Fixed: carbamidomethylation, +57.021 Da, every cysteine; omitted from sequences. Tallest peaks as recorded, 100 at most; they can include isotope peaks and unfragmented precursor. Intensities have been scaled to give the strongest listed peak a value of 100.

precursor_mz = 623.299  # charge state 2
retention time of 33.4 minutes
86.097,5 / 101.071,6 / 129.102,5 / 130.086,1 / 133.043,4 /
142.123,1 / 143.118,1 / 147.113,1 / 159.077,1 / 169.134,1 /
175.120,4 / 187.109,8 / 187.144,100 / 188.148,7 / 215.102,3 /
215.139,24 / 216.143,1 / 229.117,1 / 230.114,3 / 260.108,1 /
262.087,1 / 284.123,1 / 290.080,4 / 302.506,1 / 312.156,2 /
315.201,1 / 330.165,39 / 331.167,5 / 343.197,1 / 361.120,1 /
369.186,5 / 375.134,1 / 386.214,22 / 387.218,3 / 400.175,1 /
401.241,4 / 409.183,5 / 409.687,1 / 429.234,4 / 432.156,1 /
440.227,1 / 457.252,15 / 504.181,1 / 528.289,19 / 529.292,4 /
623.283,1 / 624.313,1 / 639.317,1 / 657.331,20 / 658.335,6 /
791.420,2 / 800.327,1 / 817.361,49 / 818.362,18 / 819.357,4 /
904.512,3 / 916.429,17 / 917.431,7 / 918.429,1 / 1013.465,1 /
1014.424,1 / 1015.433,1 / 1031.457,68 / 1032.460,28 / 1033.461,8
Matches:
1. TIDVCEAAPNR (99%)
Theoretical neutral mass: 1244.5819 Da
Explained intensity: 93%
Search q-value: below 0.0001
Source protein: Glycine--tRNA ligase (100123216, A0A7M7GBT4)
Protein positions: 495-505
Organism: Nasonia vitripennis
Stretches of unproven order: T1-I2, P9-N10
Matched peaks: 175.12 -> y1; 386.21 -> y3; 457.25 -> y4; 528.29 -> y5; 657.33 -> y6; 817.36 -> y7; 409.18 -> y7²⁺; 916.43 -> y8; 1031.46 -> y9; 215.14 -> b2; 330.17 -> b3; 429.23 -> b4; 369.19 -> y3-NH3; 440.23 -> y4-NH3; 639.32 -> y6-H2O; 800.33 -> y7-NH3; 400.18 -> y7-H2O²⁺; 1014.42 -> y9-NH3; 312.16 -> b3-H2O; 187.14 -> a2; 401.24 -> a4; 187.11 -> int(DV-CO); 215.10 -> int(DV); 229.12 -> int(ID); 260.11 -> int(VC); 262.09 -> int(CE-CO); 290.08 -> int(CE); 361.12 -> int(CEA); 375.13 -> int(DVC); 432.16 -> int(CEAA); 86.10 -> imm. L/I; 133.04 -> imm. C(cam); 188.15 -> a2 isotope; 216.14 -> b2 isotope; 331.17 -> b3 isotope; 387.22 -> y3 isotope; 409.69 -> y7²⁺ isotope; 529.29 -> y5 isotope; 658.34 -> y6 isotope; 818.36 -> y7 isotope; 917.43 -> y8 isotope; 918.43 -> y8 2nd isotope; 1015.43 -> y9-NH3 isotope; 1032.46 -> y9 isotope; 1033.46 -> y9 2nd isotope
Another precursor seems to contribute: SAALIQQSTTVK (2+), giving 147.11 -> y1; 159.08 -> b2; 230.11 -> b3; 343.20 -> b4; 791.42 -> y7; 904.51 -> y8

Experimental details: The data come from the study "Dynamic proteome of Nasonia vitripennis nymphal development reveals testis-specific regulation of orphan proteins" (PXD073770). The sample was taken from Nasonia vitripennis. Digestion was done with trypsin. Instrument: Q Exactive HF.